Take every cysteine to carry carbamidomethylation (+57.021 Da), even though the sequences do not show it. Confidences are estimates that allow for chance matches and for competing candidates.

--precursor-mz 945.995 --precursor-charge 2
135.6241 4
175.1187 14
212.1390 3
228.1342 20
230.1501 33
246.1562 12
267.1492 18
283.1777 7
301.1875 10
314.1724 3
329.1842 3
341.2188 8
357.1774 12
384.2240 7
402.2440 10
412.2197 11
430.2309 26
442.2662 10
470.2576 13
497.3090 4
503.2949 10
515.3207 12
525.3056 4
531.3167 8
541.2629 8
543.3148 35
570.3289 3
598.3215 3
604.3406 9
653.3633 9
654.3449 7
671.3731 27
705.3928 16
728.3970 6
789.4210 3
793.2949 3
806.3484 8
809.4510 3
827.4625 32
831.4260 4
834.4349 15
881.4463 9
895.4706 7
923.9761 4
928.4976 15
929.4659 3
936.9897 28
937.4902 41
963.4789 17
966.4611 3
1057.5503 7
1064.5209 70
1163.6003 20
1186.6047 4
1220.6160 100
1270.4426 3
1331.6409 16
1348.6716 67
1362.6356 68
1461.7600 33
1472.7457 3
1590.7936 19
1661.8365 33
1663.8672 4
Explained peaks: y1 (175.1187), y2 (246.1562), y4 (402.2440), y5 (503.2949), y6 (604.3406), y7 (705.3928), y8 (834.4349), y9 (963.4789), y10 (1064.5209), y11 (1163.6003), y12 (1220.6160), y13 (1348.6716), y14 (1461.7600), y15 (1590.7936), y16 (1661.8365), y16++ (831.4260), y17++ (895.4706), b2 (230.1501), b3 (301.1875), b4 (430.2309), b5 (543.3148), b6 (671.3731), b7 (728.3970), b8 (827.4625), b9 (928.4976), b10 (1057.5503), b11 (1186.6047), y13-NH3 (1331.6409), b2-H2O (212.1390), b3-H2O (283.1777), b4-H2O (412.2197), b5-H2O (525.3056), b6-H2O (653.3633), b6-NH3 (654.3449), b8-H2O (809.4510), a5 (515.3207), p-H2O++ (936.9897), p-NH3++ (937.4902), int(GVA) (228.1342), int(AEI) (314.1724), int(KAE) (329.1842), int(KAEI) (442.2662)
Peptide call: TKAEIQGVTEETTTGVAR
Confidence: 0.99
Modifications: none; Bonds covered: 16 of 17; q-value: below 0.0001; Precursor neutral mass: 1889.975 Da

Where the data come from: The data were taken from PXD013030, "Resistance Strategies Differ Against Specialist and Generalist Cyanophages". Recorded for this sample: organism: Synechococcus; treatment: cyanophage infection. Enzymatic digestion was performed using trypsin. Instrument: Q Exactive (fragmentation by HCD).